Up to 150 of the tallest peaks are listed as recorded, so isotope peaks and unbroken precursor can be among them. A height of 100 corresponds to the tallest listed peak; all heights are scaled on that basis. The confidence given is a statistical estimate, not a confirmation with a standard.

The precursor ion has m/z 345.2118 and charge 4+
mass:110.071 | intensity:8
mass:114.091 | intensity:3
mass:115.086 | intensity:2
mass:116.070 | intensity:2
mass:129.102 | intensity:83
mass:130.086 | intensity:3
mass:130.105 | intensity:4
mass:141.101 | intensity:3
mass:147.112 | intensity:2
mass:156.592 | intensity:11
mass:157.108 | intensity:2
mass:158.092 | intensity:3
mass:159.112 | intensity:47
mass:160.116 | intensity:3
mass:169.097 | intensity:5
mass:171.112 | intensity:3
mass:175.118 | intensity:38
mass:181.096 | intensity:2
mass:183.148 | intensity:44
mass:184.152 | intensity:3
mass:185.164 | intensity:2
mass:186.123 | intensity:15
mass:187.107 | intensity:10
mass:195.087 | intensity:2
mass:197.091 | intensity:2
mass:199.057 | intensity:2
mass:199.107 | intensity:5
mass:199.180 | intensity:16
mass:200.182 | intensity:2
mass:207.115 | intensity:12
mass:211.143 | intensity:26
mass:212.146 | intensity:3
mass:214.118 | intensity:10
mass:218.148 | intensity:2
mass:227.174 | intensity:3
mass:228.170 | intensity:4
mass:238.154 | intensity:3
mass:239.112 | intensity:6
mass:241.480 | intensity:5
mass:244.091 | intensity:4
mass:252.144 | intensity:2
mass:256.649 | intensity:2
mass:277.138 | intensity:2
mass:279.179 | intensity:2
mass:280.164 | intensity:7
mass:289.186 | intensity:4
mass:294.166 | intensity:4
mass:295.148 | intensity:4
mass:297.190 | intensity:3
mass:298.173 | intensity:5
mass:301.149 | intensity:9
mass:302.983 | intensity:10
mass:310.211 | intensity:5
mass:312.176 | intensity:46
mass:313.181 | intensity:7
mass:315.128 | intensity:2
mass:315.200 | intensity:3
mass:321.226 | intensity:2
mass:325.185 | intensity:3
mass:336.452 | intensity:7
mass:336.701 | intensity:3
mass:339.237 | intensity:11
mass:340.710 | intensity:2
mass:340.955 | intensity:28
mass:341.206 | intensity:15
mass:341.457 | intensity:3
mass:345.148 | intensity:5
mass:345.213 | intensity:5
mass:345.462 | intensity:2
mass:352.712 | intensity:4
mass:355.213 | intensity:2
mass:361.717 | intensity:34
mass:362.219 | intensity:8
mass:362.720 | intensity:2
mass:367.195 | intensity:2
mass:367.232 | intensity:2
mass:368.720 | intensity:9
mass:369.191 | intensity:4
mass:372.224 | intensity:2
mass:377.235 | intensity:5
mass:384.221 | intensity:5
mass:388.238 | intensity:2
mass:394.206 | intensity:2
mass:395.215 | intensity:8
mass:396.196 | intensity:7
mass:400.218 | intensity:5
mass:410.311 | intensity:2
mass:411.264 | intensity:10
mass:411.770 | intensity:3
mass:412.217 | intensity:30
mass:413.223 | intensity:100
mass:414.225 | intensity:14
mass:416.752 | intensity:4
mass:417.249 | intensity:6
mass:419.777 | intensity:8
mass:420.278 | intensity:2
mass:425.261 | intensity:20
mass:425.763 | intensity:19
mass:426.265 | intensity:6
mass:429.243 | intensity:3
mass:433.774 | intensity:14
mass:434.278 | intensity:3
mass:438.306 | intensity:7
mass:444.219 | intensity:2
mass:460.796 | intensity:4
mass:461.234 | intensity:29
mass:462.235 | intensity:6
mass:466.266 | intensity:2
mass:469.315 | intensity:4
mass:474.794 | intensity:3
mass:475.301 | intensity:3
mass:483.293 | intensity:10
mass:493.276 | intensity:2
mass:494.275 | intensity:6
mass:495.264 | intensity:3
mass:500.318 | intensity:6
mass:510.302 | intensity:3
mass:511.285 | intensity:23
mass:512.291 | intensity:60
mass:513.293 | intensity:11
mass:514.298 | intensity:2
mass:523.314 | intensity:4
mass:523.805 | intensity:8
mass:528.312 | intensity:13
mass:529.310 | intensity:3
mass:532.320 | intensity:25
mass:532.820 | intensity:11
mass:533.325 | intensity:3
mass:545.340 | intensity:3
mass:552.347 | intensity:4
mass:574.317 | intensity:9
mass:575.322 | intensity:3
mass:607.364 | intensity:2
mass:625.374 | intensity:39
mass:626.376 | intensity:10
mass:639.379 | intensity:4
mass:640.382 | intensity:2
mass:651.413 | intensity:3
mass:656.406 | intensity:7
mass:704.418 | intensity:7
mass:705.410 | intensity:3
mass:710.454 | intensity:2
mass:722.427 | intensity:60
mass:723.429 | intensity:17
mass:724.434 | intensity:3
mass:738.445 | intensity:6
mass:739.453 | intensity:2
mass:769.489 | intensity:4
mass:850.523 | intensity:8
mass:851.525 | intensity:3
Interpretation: KSVNVKPLVTHR
Probability correct: 99%
Close rivals: -
Mods: none
Theoretical neutral mass: 1376.8252 Da
Matched intensity: 75%
Bonds covered: 11 of 11
Organism: Homo sapiens
Measured neutral mass: 1376.818 Da
Labelled peaks:
y3: 413.223
y4: 512.291
y6: 722.427
internal-SV-CO: 159.112
y2: 312.176
internal-PL-CO: 183.148
y5: 625.374
y1: 175.118
y6^2: 361.717
b4-NH3: 412.217
prec-NH3^4: 340.955
internal-PL: 211.143
y9^2: 532.320
b5-NH3: 511.285
b8-NH3^2: 425.261
b8-NH3^2 13C: 425.763
y6 13C: 723.429
internal-VN-CO: 186.123
prec-NH3^4 13C: 341.206
b8^2: 433.774
y3 13C: 414.225
b5: 528.312
y3^2: 207.115
y9^2 13C: 532.820
internal-KPL: 339.237
y2^2: 156.592
y4 13C: 513.293
internal-VN: 214.118
internal-SV: 187.107
y5 13C: 626.376
b7-NH3^2: 368.720
internal-SVN: 301.149
y6^2 13C: 362.219
y3-H2O: 395.215
immonium H: 110.071
y7: 850.523
y9-NH3^2: 523.805
y2 13C: 313.181
b6: 656.406
internal-VKPL: 438.306
y3-NH3: 396.196
y6-H2O: 704.418
b8-NH3^2 13C2: 426.265
y11^3: 417.249
internal-TH: 239.112
a5: 500.318
b7^2: 377.235
internal-SV-H2O: 169.097
y6^3: 241.480
prec^4: 345.213
b2-NH3: 199.107
b3-NH3: 298.173
internal-SVNV: 400.218
internal-PLV: 310.211
y9-H2O^2: 523.314
y6-H2O^2: 352.712
y2-H2O: 294.166
internal-VK: 228.170
y2-NH3: 295.148
b6-NH3: 639.379
b8^2 13C: 434.278
b3: 315.200
y8^2: 475.301
y1-NH3: 158.092
b9-NH3^2: 474.794
b3-H2O: 297.190
y6 13C2: 724.434
prec-NH3^4 13C2: 341.457
y4-NH3: 495.264
internal-SV-CO 13C: 160.116
internal-PL-CO 13C: 184.152
y7 13C: 851.525
b5-H2O: 510.302
y9^2 13C2: 533.325
b4: 429.243
internal-PL 13C: 212.146
y5-H2O: 607.364
y4 13C2: 514.298
prec^4 13C: 345.462
b6-NH3 13C: 640.382
y1-H2O: 157.108
y6^2 13C2: 362.720
y10^3: 388.238
prec-H2O^4: 340.710
y4^2: 256.649
y9^3: 355.213

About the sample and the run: The sample originates from Homo sapiens. Spectra were acquired by HCD fragmentation.